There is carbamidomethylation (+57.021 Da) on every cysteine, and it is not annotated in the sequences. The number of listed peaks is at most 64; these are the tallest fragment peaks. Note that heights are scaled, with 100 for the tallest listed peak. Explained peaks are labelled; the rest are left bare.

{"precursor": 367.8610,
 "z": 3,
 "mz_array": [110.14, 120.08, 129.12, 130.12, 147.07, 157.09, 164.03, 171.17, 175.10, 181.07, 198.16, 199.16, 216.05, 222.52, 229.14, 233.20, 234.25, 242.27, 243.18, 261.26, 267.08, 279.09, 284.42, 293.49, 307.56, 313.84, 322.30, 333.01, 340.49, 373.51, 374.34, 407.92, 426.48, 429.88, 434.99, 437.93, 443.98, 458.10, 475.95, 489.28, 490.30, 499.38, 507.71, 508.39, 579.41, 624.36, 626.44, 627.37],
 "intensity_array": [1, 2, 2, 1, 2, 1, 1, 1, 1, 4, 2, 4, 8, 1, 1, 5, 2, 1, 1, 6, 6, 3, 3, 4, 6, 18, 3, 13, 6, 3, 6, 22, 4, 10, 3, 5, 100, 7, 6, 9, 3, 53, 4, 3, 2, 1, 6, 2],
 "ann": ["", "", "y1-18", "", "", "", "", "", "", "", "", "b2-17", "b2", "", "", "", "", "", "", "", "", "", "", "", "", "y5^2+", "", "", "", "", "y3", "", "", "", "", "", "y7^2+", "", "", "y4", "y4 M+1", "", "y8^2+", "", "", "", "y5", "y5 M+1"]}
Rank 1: SQFIHN[Deamidated]NLK (prob. 80%); SQFIHNN[Deamidated]LK (prob. 10%)
Same sequence; the site is what is uncertain.
From protein: SH3 and PX domain-containing protein 2A (SH3PXD2A, Q5TCZ1)
Residues: 1066-1074
Protein's organism: Homo sapiens

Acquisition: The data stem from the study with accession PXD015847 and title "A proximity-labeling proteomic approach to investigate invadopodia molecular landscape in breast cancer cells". The specimen is from Homo sapiens. BioID proximity biotinylation was used to map the in-cell neighbours of the invadopodia protein Tks5 in MDA-MB-231 breast cancer cells seeded on gelatin. Biotinylated proteins captured from cells expressing full-length Tks5-BirA*, PX-domain-deleted Tks5-BirA* (short form, not localized to invadopodia) or BirA* alone were compared by label-free quantification, with biological duplicates each injected three times. Sample conditions: strain: MDA-MB-231; material: cells; extract: avidin pulldown of biotinylated proteins. Digestion protease: trypsin. Tandem mass spectra were obtained on LTQ Orbitrap Velos. The fragment scans are low resolution (about ±0.5 m/z).